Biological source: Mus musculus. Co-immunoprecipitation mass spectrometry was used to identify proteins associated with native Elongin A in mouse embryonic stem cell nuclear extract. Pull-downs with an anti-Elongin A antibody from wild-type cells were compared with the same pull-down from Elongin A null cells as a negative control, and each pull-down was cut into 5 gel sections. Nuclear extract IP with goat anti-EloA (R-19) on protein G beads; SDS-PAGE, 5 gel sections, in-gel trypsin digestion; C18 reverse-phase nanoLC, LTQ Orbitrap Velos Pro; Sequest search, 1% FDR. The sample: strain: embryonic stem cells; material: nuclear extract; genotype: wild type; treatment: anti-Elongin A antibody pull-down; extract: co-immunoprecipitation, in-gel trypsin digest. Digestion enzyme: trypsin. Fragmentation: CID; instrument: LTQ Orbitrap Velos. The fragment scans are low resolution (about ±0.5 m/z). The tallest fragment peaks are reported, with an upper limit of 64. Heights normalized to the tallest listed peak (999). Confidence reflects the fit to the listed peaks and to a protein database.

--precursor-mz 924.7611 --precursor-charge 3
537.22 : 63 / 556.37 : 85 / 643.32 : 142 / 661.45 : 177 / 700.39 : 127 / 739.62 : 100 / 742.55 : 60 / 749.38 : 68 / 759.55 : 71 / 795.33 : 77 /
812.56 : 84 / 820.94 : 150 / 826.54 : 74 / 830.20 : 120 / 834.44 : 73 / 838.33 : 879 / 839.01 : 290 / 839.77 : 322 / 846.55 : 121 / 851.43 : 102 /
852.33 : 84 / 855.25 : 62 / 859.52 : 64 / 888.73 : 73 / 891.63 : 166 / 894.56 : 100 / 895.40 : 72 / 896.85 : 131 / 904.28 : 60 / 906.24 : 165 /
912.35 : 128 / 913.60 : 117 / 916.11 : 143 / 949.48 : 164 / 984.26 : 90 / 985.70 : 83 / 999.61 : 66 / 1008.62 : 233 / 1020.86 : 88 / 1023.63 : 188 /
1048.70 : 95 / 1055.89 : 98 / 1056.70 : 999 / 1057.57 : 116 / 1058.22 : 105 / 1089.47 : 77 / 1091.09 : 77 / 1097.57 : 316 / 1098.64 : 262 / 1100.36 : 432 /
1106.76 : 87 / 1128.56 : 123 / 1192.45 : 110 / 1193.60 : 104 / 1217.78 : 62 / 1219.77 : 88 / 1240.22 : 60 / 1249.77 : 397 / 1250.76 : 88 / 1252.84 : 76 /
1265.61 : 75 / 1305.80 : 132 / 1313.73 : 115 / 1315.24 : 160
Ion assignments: b5-H2O = 556.37 | b6-H2O = 643.32 | b6 = 661.45 | y8 = 749.38 | y16^2 = 838.33 | b8 = 855.25 | y20^2 = 1056.70 | y11 = 1089.47 | y21-H2O^2 = 1091.09 | b10 = 1097.57 | b10 M+1 = 1098.64 | y21^2 = 1100.36 | b23^2 = 1192.45 | b24-H2O^2 = 1240.22 | y24^2 = 1265.61 | b25^2 = 1313.73
Best match: IEPFSSPPELPDVM[Oxidation]KPQDSGGSANEQ
Confidence: strong
Elemental formula: C118H182N30O45S
Matched intensity: 41%
Source protein: Elongin-B (Elob, P62869)
Protein positions: 90-115
Neutral mass: 2771.261 Da
Peptide ends: one end was not made by the enzyme
Order not shown by the fragments: I1-E2, P3-S5, E9-L10, P11-K15, P16-D18, S19-A23, N24-E25